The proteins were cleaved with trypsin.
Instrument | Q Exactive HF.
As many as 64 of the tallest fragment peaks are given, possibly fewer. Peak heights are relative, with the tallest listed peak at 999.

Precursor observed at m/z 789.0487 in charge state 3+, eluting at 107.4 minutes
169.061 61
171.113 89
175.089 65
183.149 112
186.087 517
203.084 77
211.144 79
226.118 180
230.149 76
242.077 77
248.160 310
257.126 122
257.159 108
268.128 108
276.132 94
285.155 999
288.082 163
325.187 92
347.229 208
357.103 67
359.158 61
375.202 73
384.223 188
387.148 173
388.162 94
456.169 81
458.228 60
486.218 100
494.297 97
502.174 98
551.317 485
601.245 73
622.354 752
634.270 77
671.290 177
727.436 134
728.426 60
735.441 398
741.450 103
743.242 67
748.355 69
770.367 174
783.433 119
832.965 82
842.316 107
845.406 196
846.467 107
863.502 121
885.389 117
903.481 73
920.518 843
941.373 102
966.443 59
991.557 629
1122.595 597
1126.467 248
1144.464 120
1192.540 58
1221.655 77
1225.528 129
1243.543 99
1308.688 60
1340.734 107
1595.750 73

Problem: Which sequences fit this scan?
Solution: {"NAVVDGDVDN(deam)GSVMAGQIAGFVTK": 0.95}

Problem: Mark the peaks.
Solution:
* 248.160 = y2
* 347.229 = y3
* 494.297 = y4
* 551.317 = y5
* 622.354 = y6
* 735.441 = y7
* 863.502 = y8
* 920.518 = y9
* 991.557 = y10
* 1122.595 = y11
* 1221.655 = y12
* 1308.688 = y13
* 1595.750 = y16
* 186.087 = b2
* 285.155 = b3
* 384.223 = b4
* 671.290 = b7
* 770.367 = b8
* 885.389 = b9
* 1144.464 = b12
* 1243.543 = b13
* 230.149 = y2-H2O
* 846.467 = y8-NH3
* 903.481 = y9-NH3
* 169.061 = b2-NH3
* 268.128 = b3-NH3
* 1126.467 = b12-H2O
* 1225.528 = b13-H2O
* 257.159 = a3
* 171.113 = int. AV
* 175.089 = int. MA-CO
* 203.084 = int. MA
* 257.126 = int. AGQ
* 276.132 = int. AGF
* 288.082 = int. DGD
* 359.158 = int. N(deam)GSV
* 375.202 = int. AGFV
* 387.148 = int. VDGD
* 388.162 = int. MAGQ

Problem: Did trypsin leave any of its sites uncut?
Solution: The peptide contains none.

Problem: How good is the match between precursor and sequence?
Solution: Error -1.0 ppm vs. calculated m/z 789.0495.